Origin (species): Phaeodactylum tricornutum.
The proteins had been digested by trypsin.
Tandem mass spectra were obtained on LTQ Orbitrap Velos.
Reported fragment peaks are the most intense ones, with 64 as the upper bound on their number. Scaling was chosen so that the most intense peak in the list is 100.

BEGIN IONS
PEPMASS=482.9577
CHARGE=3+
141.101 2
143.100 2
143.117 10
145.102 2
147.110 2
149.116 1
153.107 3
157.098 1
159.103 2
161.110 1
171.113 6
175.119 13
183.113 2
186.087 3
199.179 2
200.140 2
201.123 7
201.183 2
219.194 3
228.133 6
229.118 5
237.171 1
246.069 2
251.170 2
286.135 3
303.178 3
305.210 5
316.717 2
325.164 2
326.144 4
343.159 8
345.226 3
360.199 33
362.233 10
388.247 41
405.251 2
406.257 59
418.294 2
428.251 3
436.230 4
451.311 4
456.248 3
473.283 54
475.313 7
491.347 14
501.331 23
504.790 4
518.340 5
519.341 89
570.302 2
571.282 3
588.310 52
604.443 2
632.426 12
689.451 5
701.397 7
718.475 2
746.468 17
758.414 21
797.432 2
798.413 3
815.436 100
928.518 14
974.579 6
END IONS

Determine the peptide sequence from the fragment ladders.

The precursor ion at m/z 482.9577 carries charge 3+, so its neutral mass is 1445.851 Da.

The y series is read from the C-terminus and starts from water plus a proton (19.018):
y1 175.119: +156.101 = R
y2 303.178: +128.059 = Q
y3 360.199: +57.021 = G
y4 473.283: +113.084 = L/I
y5 588.310: +115.027 = D
y6 701.397: +113.087 = L/I
y7 758.414: +57.017 = G
y8 815.436: +57.022 = G
y9 928.518: +113.082 = L/I
From the final y ion to the whole peptide (MH+): 518.34 = a gap consistent with L/I + T, after taking off the terminal +304.21

Start at 1.007 (a proton) and follow the b series from the N-terminus:
b1 406.257: +405.250 = T with the terminal +304.21
b2 519.341: +113.084 = L/I
b3 632.426: +113.085 = L/I
b4 689.451: +57.025 = G
b5 746.468: +57.017 = G
b7 974.579: +228.111 = a gap consistent with D + L/I, or E + V, or M + P

The peptide matched here is (itraq8)-TIIGGLDIGQR; its mass is calculated as 1445.851 Da. Note that the steps do not separate L from I.

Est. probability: 99%
Fragment matches:
175.12 y1
303.18 y2
360.20 y3
473.28 y4
588.31 y5
701.40 y6
758.41 y7
815.44 y8
928.52 y9
406.26 b1
519.34 b2
632.43 b3
689.45 b4
746.47 b5
974.58 b7
570.30 y5-H2O
571.28 y5-NH3
797.43 y8-H2O
798.41 y8-NH3
501.33 b2-H2O
491.35 a2
718.48 a5
143.12 IG-CO internal
171.11 IG internal
186.09 GQ internal
201.12 LD-CO internal
228.13 IGG internal
229.12 LD internal
343.16 GGLD internal
305.21 tag ion